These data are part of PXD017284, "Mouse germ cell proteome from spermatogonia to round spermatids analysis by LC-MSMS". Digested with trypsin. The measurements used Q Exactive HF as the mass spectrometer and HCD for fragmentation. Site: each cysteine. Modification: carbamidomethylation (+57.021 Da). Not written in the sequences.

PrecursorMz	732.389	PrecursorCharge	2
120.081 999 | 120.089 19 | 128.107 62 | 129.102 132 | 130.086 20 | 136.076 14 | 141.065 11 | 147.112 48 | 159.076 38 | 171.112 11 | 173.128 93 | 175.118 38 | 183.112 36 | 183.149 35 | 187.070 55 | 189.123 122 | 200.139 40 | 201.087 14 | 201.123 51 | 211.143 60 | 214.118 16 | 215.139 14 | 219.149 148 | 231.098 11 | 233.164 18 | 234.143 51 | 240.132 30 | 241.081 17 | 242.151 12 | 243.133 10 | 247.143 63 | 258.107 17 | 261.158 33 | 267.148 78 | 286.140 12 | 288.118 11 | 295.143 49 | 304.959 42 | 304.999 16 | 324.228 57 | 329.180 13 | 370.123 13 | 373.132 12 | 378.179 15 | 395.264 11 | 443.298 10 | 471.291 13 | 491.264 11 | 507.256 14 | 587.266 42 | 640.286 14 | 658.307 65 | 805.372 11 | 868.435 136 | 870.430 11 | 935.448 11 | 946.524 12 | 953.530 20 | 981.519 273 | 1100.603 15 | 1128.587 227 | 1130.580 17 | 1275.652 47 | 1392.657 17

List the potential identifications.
{"AKEEEAPLLFFVA": "very strong"}

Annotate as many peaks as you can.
[(120.081, "imm(F)"), (171.112, "y2-H2O"), (183.112, "b2-NH3"), (183.149, "internal PL-CO"), (189.123, "y2"), (200.139, "b2"), (201.087, "internal EA"), (211.143, "internal PL"), (219.149, "internal FV-CO"), (233.164, "internal LF-CO"), (247.143, "internal FV"), (261.158, "internal LF"), (267.148, "internal FF-CO"), (295.143, "internal FF"), (324.228, "internal PLL"), (329.180, "b3"), (378.179, "b7++"), (395.264, "internal APLL"), (471.291, "internal PLLF"), (491.264, "b9++"), (587.266, "b5"), (640.286, "b6-H2O"), (658.307, "b6"), (868.435, "b8"), (953.530, "a9"), (981.519, "b9"), (1128.587, "b10"), (1275.652, "b11")]

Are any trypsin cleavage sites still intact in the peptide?
missed=1; after K2.

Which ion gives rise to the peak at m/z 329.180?
m/z 329.180 = b3; the first 3 residues (AKE), charge 1+.

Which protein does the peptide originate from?
Nucleoredoxin (Nxn, P97346), residues 361 to 373.

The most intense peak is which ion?
The ion at m/z 120.081 is imm(F), corresponding to the immonium ion of phenylalanine.